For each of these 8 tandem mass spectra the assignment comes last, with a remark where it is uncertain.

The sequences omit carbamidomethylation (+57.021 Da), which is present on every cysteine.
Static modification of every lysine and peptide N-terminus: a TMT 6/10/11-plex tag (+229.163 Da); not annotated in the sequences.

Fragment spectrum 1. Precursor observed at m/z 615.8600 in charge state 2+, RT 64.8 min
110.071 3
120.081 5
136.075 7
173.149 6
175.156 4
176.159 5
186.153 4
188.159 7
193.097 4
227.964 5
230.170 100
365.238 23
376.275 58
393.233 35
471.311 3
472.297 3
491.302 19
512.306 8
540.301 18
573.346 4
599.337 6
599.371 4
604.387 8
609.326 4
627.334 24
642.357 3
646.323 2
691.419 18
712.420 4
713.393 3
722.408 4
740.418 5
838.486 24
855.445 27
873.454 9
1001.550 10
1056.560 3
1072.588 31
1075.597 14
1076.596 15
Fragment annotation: {"whole tag": 230.170, "y1": 376.275, "y2": 491.302, "a4": 599.337, "y3": 604.387, "b4-H2O": 609.326, "b4": 627.334, "a5": 712.420, "b5-H2O": 722.408, "b5": 740.418, "b6": 855.445}
Peptide candidates:
- ENPGLDK (prob. 0.35)
- other (prob. 0.65)

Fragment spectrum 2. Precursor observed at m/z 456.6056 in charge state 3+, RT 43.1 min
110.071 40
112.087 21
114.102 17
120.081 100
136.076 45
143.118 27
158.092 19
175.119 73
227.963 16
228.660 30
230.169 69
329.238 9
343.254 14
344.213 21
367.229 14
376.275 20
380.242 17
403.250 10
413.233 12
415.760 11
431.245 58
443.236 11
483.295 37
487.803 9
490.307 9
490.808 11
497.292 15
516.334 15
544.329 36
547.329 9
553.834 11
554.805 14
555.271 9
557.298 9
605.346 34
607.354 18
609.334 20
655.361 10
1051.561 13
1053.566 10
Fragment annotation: {"R-NH3 immonium": 112.087, "Y immonium": 136.076, "y1-NH3": 158.092, "y1": 175.119, "whole tag": 230.169, "b3^2+": 380.242, "b4^2+": 415.760, "b5^2+": 497.292, "b6^2+": 553.834, "y5": 609.334}
Peptide candidates:
- KGDAYLSR (prob. 0.80)
- other (prob. 0.20)

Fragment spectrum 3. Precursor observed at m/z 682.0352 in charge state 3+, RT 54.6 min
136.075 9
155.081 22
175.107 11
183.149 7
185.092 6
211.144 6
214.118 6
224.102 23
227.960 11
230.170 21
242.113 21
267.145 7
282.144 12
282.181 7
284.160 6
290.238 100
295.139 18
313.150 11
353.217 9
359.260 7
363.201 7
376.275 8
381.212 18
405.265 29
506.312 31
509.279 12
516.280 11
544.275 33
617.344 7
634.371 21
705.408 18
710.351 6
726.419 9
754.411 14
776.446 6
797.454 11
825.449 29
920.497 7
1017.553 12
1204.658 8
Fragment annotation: none made
Peptide candidates: unassigned

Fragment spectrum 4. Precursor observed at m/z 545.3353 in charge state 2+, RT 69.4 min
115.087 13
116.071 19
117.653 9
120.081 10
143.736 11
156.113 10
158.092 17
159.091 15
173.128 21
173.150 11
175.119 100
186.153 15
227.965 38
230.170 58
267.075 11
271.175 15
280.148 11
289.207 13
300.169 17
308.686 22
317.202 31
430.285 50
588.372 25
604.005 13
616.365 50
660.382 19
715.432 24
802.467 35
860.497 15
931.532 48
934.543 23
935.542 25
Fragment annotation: {"y1-NH3": 158.092, "W immonium": 159.091, "y1": 175.119, "whole tag": 230.170, "y2-NH3": 271.175, "a1": 289.207, "internal-IW": 300.169, "b1": 317.202, "b2": 430.285, "a3": 588.372, "b3": 616.365, "y5": 660.382, "b4": 715.432, "b5": 802.467}
Peptide candidates:
- SIWVSIR (prob. 0.90)
Elemental formula: C48[13C]4H85N12[15N]O12
Monoisotopic mass: 1088.6545 Da
Precursor error: +1.4 ppm
Explained intensity: 59%
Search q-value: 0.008

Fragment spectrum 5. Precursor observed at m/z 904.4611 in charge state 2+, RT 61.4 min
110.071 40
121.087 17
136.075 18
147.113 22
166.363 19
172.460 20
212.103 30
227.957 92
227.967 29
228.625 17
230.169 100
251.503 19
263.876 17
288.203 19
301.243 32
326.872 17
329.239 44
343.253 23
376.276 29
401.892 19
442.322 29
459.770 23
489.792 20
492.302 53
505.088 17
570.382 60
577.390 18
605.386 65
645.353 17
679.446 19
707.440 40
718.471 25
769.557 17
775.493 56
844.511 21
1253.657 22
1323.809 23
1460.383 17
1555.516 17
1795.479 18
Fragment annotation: none made
Peptide candidates: no peptide assigned

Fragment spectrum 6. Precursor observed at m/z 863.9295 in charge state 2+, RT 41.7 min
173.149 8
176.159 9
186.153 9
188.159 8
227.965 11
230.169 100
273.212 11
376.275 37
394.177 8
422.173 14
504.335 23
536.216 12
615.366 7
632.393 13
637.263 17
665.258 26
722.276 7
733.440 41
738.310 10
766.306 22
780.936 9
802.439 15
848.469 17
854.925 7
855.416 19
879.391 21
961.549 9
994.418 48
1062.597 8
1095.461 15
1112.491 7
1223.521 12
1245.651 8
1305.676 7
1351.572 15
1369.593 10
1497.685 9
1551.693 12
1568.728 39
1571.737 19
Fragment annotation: none made
Peptide candidates: no confident match

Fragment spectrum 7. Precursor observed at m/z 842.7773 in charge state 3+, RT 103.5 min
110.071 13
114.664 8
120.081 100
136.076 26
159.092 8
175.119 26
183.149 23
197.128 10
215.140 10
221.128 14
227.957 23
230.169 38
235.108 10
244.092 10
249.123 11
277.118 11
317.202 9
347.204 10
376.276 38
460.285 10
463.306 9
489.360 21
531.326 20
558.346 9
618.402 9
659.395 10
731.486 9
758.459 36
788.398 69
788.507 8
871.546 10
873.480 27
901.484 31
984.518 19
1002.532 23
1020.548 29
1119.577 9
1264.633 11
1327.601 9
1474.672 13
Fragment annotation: none made
Peptide candidates: no peptide assigned

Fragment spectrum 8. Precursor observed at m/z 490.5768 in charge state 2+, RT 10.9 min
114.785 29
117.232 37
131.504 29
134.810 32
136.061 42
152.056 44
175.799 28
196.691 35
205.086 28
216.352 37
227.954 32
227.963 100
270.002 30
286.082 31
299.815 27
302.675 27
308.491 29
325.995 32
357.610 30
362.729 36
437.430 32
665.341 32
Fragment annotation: none made
Peptide candidates: unassigned

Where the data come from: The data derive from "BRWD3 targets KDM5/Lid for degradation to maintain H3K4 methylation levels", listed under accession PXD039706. The sample was prepared from Drosophila melanogaster. The sample: material: embryos; time: 18-24 h after egg laying; extract: anti-HA immunoprecipitation; mixed conditions: BRWD3-HA IP and Oregon-R control IP, 3 replicates each. The sample was digested using trypsin. The instrument was Orbitrap Fusion, and the fragmentation method was HCD.